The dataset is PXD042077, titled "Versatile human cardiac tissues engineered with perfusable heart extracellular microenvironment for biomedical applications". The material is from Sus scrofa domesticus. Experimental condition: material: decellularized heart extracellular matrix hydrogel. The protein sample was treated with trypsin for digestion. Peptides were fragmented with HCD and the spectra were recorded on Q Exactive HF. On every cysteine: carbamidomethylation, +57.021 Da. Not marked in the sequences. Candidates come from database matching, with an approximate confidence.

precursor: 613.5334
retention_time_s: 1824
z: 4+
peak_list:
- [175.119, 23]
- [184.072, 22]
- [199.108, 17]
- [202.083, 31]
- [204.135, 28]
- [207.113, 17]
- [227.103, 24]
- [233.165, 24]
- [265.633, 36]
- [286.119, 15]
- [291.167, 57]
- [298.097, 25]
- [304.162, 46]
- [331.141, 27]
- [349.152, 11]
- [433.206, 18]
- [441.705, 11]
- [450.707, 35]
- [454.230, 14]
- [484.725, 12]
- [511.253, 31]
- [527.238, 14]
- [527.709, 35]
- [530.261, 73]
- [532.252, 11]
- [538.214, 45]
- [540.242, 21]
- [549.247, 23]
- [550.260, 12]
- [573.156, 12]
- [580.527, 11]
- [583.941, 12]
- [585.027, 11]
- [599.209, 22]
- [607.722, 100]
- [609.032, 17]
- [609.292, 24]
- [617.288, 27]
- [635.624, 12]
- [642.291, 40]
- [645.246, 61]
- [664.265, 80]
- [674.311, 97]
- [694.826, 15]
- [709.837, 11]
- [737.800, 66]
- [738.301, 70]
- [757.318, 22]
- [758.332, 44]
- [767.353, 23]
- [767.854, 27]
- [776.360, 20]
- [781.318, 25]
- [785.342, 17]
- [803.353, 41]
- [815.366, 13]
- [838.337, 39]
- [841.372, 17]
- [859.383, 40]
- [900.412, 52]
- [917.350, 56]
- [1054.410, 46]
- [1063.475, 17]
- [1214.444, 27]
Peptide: DEREDITHTYKYPEGSPEER
Conf.: confident
PTMs: none
Formula: C104H155N29O40
Calculated mass: 2450.0986 Da
Error: +2.4 ppm
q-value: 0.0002
Observed mass: 2450.104 Da
Residues the ladder does not order: D1-D5, H8-T9, Y10-K11
Assigned peaks:
674.311	y6
530.261	y4
645.246	b5
900.412	y8
304.162	y2
758.332	b6
803.353	y7
859.383	b7
265.633	y4(2+)
450.707	y8(2+)
767.854	b12-NH3(2+)
617.288	y5
227.103	PE internal
767.353	b12-H2O(2+)
175.119	y1
549.247	b9(2+)
540.242	b9-H2O(2+)
776.360	b12(2+)
433.206	y3
841.372	b7-H2O
609.032	precursor-H2O(4+)
199.108	PE-CO internal
785.342	y7-H2O
1063.475	y9
694.826	b11(2+)
550.260	b13(3+)
441.705	y8-H2O(2+)